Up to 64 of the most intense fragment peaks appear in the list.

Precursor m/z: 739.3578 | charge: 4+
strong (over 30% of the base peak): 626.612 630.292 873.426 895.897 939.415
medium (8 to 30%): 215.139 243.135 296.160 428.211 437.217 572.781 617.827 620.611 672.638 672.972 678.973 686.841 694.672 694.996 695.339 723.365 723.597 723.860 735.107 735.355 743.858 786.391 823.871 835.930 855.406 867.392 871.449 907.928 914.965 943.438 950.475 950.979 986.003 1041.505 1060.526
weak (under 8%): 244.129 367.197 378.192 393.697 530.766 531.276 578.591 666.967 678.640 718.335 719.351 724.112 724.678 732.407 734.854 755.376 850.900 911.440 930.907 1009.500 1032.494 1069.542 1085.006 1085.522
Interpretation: RLNEC(+57.02)ISPVANEM(+15.99)NHLPAHSHDLQR
Certainty: 90%
Chemical formula: C122H196N42O40S2; Theoretical neutral mass: 2953.4035 Da; Precursor error: -0.5 ppm; Share of listed intensity explained: 33%; From protein: Nuclear autoantigen Sp-100 (SP100, P23497); Protein positions: 12-36; Organism: Homo sapiens; Residues whose order the peaks leave open: R1-I6, P8-V9, E12-L16, P17-H19, S20-R25
Assignments: y6 2+ at 378.192; b6 2+ at 393.697; b7-H2O 2+ at 428.211; b7 2+ at 437.217; y9 2+ at 530.766; y18 3+ at 694.672; prec-H2O 4+ at 734.854; prec-NH3 4+ at 735.107; prec-NH3 4+ M+1 at 735.355; y6 at 755.376; b6 at 786.391; y14 2+ at 850.900; b7-H2O at 855.406; b7 at 873.426; y15 2+ at 907.928; y16-CH4SO 2+ at 911.440; y16 2+ at 943.438; y18-CH4SO 2+ at 1009.500; y18-H2O 2+ at 1032.494; y18 2+ at 1041.505; y9 at 1060.526; b9 at 1069.542; y19 2+ at 1085.006

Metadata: Species: Homo sapiens. Conditions of this sample: strain: U2OS; treatment: hydroxyurea; time: 24 h; extract: His10-SUMO-2 conjugate purification (denaturing). Digestion was done with trypsin. Fragmentation type: HCD.